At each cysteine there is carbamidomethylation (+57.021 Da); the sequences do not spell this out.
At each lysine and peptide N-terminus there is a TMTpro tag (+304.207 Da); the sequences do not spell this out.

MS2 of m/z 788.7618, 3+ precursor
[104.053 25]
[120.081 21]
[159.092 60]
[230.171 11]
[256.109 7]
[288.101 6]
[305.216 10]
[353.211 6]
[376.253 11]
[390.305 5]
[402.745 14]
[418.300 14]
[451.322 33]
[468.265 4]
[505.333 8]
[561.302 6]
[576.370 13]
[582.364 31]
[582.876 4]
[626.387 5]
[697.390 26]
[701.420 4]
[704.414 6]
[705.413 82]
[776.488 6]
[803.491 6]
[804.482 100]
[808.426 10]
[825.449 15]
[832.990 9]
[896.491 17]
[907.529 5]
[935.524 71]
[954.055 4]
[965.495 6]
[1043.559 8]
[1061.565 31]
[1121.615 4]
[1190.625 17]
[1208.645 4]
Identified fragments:
y1 451.322
y2 582.364
y3 697.390
y4 825.449
y5 896.491
y6 1043.559
b1 418.300
b2 505.333
b3 576.370
b4 705.413
b5 804.482
b6 935.524
b8 1208.645
y4-17 808.426
b8-18 1190.625
a1 390.305
a5 776.488
a6 907.529
immonium M 104.053
immonium F 120.081
immonium W 159.092
whole tag 305.216
First choice: ISAEVMWSLFAQDMK (confidence 0.99)
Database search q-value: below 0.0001
Observed mass: 2363.264 Da

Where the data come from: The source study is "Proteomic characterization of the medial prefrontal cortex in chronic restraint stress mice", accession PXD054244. Origin (species): Mus musculus. The sample: material: medial prefrontal cortex. The protease here was trypsin. Acquisition instrument: Orbitrap Fusion Lumos.